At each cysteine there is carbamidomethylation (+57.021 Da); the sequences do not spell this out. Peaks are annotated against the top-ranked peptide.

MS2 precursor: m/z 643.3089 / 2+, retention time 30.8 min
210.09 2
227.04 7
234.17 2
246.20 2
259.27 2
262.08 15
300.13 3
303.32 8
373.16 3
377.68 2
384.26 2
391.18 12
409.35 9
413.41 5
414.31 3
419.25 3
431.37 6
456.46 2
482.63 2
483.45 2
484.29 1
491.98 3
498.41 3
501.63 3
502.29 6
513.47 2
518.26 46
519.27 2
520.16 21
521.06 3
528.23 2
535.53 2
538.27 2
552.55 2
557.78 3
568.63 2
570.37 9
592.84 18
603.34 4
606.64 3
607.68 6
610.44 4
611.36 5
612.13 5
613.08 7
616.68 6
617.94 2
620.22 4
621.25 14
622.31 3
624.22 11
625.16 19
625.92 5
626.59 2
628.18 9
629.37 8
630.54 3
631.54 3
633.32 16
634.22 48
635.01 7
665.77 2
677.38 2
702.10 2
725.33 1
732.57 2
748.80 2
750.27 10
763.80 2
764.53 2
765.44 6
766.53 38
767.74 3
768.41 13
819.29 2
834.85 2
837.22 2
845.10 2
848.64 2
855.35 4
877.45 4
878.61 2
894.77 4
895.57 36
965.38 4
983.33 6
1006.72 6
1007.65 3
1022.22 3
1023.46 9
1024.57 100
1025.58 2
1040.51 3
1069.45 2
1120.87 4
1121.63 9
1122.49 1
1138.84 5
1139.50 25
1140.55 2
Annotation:
- 766.53: y7
- 895.57: y8
- 1024.57: y9
- 592.84: y10++
- 262.08: b2
- 391.18: b3
- 520.16: b4
- 633.32: b5
- 877.45: y8-H2O
- 373.16: b3-H2O
- 502.29: b4-H2O
- 634.22: p-H2O++
- 521.06: b4 iso1
- 878.61: y8-H2O iso1
- 1025.58: y9 iso1
Ranking:
- TCEELESQGVK[Label:13C(6)], probability 99%
Mods: a heavy SILAC label on K11 | Calculated monoisotopic mass: 1284.5963 Da | Precursor error: +5.4 ppm | Intensity explained: 44% | Bond coverage: 5 of 10 | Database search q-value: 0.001 | Organism: Saccharomyces cerevisiae | Observed mass: 1284.603 Da | Order not fixed by the main ion series: E6-K11

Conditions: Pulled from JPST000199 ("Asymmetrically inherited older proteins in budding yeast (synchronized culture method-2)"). Species of origin: Saccharomyces cerevisiae. The sample: run type: fraction series; material: mother cells; time: one synchronized cell cycle from virgin G1 cells; fraction: 2. Proteolysis was carried out with trypsin. The spectra were recorded on LTQ Orbitrap. Fragment m/z values are accurate only to about 0.5.